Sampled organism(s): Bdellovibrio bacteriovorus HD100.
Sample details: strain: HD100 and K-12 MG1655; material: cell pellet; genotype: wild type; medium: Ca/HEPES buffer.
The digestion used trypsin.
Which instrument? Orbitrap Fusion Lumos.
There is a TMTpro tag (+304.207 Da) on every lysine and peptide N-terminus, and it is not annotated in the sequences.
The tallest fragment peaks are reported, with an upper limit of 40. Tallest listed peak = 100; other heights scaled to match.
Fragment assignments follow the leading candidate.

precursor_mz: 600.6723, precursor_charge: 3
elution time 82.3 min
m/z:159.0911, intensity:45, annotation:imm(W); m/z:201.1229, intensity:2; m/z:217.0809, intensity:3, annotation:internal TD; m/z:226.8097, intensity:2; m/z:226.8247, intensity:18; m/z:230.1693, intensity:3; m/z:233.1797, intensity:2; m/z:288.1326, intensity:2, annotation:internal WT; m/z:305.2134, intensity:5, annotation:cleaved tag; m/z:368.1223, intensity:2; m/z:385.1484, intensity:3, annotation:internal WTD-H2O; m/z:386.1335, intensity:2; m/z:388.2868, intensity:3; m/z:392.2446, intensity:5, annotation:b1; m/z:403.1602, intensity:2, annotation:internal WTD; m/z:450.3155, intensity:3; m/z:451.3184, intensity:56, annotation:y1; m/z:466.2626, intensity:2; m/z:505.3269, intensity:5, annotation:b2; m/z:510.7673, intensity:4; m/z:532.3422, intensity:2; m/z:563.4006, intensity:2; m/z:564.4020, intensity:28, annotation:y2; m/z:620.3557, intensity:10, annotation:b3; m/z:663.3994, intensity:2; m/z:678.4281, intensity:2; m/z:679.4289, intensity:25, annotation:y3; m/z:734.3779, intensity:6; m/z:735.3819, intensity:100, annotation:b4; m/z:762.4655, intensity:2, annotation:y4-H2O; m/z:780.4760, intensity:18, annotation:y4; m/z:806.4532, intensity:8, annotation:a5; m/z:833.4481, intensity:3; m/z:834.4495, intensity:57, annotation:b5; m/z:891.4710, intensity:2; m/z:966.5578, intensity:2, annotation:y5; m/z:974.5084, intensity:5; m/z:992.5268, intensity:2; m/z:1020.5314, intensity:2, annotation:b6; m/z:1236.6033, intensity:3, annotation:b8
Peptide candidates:
#1 SLDDVWTDIK (confidence 99%)
Modified residues: only the fixed ones
Formula: C69[13C]14H132N14[15N]4O25
Theoretical neutral mass: 1798.9962 Da
Precursor error: -0.6 ppm
Explained intensity: 85%
Cleavages seen: 9 of 9
Source protein: D-alanyl-D-alanine carboxypeptidease, putative (Bd1951, Q6MLQ6)
Position in protein: 161-170
Organism: Bdellovibrio bacteriovorus
Order not shown by the fragments: none